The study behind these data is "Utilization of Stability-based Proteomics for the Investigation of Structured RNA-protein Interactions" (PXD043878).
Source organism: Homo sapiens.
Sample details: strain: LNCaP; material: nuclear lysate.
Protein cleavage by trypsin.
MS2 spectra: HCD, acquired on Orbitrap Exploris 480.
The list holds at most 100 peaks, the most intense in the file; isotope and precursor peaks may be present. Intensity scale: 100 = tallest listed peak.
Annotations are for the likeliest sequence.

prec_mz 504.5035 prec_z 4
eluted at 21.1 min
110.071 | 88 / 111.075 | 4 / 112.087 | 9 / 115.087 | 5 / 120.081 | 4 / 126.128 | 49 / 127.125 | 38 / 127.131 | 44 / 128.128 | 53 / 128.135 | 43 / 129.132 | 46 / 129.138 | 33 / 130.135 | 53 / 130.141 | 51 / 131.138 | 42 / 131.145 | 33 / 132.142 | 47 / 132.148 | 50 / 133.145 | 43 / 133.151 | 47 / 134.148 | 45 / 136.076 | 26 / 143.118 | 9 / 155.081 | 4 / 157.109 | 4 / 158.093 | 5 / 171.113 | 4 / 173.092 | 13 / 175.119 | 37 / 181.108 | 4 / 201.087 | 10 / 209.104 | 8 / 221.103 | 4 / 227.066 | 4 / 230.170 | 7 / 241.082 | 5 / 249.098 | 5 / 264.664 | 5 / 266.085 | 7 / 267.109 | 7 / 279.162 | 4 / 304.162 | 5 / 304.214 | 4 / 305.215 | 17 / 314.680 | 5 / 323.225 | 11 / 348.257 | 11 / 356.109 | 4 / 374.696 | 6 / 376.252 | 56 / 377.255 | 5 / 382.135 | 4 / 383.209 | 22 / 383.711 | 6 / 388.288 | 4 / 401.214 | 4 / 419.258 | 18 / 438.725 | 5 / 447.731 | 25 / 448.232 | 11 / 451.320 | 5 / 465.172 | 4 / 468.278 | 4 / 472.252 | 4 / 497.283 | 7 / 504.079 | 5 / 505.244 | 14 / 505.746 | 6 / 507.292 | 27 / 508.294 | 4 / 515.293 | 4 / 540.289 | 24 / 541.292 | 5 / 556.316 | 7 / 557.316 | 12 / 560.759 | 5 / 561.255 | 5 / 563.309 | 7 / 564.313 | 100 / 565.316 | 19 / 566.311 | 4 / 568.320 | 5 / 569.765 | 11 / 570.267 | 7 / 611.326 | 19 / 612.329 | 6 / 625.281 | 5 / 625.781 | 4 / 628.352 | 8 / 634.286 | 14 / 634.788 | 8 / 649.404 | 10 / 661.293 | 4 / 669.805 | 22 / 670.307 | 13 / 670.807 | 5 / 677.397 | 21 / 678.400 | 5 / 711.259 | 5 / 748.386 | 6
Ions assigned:
ion	m/z
y1 +R	175.119
y2 +E	304.162
y4 +PR	557.316
y4 2+	279.162
y5 +A	628.352
y5 2+	314.680
y6 2+ +H	383.209
y7 2+ +E	447.731
y9 2+ +ED	569.765
y10 2+ +E	634.286
y11 2+ +A	669.805
b1 +(+304.21)-A	376.252
b2 +M	507.292
b3 +G	564.313
b4 +L	677.397
y1-H2O	157.109
y1-NH3	158.093
y4-NH3	540.289
y5-NH3	611.326
y6-NH3	748.386
y6-NH3 2+	374.696
y7-H2O 2+	438.725
y9-H2O 2+	560.759
y9-NH3 2+	561.255
y10-H2O 2+	625.281
y11-NH3 2+	661.293
a1	348.257
a4	649.404
int GL-CO	143.118
int GL	171.113
int AE-CO	173.092
int HA-CO	181.108
int AE	201.087
int HA	209.104
int EH-H2O	249.098
int EH	267.109
int DEH	382.135
imm H	110.071
imm R-NH3	112.087
whole tag	305.215
reporter	126.128
reporter	127.125
reporter	127.131
reporter	128.128
reporter	128.135
reporter	129.132
reporter	129.138
reporter	130.135
reporter	130.141
reporter	131.138
reporter	131.145
reporter	132.142
reporter	132.148
reporter	133.145
reporter	133.151
reporter	134.148
imm H iso1	111.075
b1 iso1	377.255
y6 2+ iso1	383.711
y7 2+ iso1	448.232
b2 iso1	508.294
y4-NH3 iso1	541.292
b3 iso1	565.316
y9 2+ iso1	570.267
y5-NH3 iso1	612.329
y10-H2O 2+ iso1	625.781
y10 2+ iso1	634.788
y11 2+ iso1	670.307
y11 2+ iso2	670.807
b4 iso1	678.400
Candidates, best first:
  (+304.21)-AMGLAEEDEHAPRER	99%
Mods: a TMTpro tag on the N-terminus
Elemental formula: C77[13C]7H136N24[15N]2O29S
Theoretical neutral mass: 2013.9863 Da
Precursor error: -0.7 ppm
Matched intensity: 88%
Cleavages seen: 12 of 14
Source protein: DNA-binding protein RFX5 (RFX5, P48382)
Observed mass: 2013.985 Da
Order not shown by the fragments: E7-D8, P12-R13